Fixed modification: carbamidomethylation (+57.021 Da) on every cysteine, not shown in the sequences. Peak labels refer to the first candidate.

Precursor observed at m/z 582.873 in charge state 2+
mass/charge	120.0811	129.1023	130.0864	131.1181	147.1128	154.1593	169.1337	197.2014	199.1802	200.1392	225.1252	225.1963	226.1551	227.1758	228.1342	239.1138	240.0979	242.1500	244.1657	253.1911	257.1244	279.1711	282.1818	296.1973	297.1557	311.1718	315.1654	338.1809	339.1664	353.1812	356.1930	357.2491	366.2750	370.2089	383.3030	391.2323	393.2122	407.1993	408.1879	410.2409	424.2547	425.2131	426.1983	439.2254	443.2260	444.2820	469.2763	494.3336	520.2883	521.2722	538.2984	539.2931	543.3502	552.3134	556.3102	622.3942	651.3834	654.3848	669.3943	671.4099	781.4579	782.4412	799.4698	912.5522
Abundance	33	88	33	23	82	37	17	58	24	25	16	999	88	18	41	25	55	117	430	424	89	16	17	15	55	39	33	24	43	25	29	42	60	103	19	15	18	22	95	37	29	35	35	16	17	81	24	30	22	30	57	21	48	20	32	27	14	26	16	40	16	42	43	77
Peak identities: 147.11: y1; 244.17: y2; 357.25: y3; 444.28: y4; 543.35: y5; 671.41: y6; 799.47: y7; 912.55: y8; 253.19: b2; 366.28: b3; 494.33: b4; 622.39: b5; 129.10: y1-H2O; 130.09: y1-NH3; 226.16: y2-H2O; 654.38: y6-NH3; 781.46: y7-H2O; 782.44: y7-NH3; 391.23: y7-H2O++; 225.20: a2; 199.18: int(LL-CO); 200.14: int(QV-CO); 227.18: int(LL); 228.13: int(QV); 242.15: int(LQ); 257.12: int(QQ); 297.16: int(QVS-H2O); 315.17: int(QVS); 356.19: int(QQV); 370.21: int(LQQ); 443.23: int(QQVS); 469.28: int(LQQV)
Best hit: [Delta:H(2)C(2)]-LLLQQVSLPK (high)
Monoisotopic mass: 1163.7278 Da
Share of listed intensity explained: 77%
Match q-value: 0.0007
Neutral mass: 1163.731 Da

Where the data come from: Digestion: trypsin. Data were collected with HCD fragmentation on Q Exactive.